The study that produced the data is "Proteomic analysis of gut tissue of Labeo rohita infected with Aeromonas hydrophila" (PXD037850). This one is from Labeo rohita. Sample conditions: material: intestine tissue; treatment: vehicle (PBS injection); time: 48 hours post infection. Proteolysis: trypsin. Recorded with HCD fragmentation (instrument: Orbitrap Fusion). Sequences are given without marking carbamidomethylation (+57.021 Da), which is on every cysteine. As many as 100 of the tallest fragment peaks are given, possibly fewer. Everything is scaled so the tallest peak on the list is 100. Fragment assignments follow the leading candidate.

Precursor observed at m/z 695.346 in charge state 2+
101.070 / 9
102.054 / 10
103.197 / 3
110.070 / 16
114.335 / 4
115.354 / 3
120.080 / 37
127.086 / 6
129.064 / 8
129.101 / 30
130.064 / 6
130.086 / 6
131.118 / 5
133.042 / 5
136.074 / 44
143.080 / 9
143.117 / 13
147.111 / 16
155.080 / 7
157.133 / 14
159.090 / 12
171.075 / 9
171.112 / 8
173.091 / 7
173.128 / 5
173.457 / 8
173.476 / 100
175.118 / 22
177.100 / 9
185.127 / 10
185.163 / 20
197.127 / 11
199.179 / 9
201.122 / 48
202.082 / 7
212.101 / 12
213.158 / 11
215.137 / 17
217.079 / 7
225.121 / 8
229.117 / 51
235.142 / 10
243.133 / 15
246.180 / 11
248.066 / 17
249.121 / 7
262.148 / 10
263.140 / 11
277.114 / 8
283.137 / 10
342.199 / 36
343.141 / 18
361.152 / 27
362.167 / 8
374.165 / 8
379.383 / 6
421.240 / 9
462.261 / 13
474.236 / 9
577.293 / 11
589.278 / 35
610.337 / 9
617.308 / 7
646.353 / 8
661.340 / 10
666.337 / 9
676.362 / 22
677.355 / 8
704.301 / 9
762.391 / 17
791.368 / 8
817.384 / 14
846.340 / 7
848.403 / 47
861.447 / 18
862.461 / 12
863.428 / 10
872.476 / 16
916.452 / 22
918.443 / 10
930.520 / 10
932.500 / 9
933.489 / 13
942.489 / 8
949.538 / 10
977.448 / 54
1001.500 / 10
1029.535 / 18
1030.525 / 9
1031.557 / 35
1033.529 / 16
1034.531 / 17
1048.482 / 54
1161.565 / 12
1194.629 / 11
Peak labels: 1048.482 is y10; 977.448 is y9; 229.117 is b2; 201.122 is a2; 848.403 is y8; 342.199 is b3; 175.118 is y1; 676.362 is y6; 462.261 is y4; 1161.565 is y11; 577.293 is y5; 102.054 is Imm-E; 262.148 is y2
Suggested sequence: DLLAEGDVDSLSR, very strong
Modifications: none; Elemental formula: C57H96N16O24; Calculated mass: 1388.6783 Da; Explained intensity: 27%; Neutral mass: 1388.677 Da; Residues the ladder does not order: D1-L2, G6-D7, S10-L11